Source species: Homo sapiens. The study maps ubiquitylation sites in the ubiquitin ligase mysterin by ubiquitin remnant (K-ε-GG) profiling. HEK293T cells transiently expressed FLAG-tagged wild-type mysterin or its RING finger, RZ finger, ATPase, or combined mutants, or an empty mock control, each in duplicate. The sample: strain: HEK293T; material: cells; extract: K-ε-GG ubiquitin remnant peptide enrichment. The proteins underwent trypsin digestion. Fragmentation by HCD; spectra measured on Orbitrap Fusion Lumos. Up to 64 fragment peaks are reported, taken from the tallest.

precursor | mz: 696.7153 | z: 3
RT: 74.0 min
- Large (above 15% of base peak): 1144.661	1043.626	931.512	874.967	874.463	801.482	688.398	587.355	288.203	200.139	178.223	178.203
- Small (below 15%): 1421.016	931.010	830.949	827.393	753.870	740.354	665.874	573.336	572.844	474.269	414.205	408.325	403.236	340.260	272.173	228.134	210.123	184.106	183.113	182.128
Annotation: 288.203 y2 +LR | 403.236 y3 +D | 474.269 y4 +A | 587.355 y5 +L | 688.398 y6 +T | 801.482 y7 +L | 1043.626 y8 +K(gg) | 1144.661 y9 +T | 572.844 y9(2+) | 830.949 y15(2+) | 874.463 y16(2+) +S | 931.010 y17(2+) +L | 228.134 b2 +QV | 210.123 b2-H2O | 740.354 b8-H2O | 827.393 b9-H2O | 200.139 a2 | 874.967 y16(2+) iso1 | 931.512 y17(2+) iso1
Suggested sequence: QVLSGSGESVTK(gg)LTLADLR [firm, 99%]
Mods: a diglycine remnant of ubiquitin on K12; Chemical formula: C88H154N26O32; Calculated monoisotopic mass: 2087.1222 Da; Share of listed intensity explained: 61%; Organism: Homo sapiens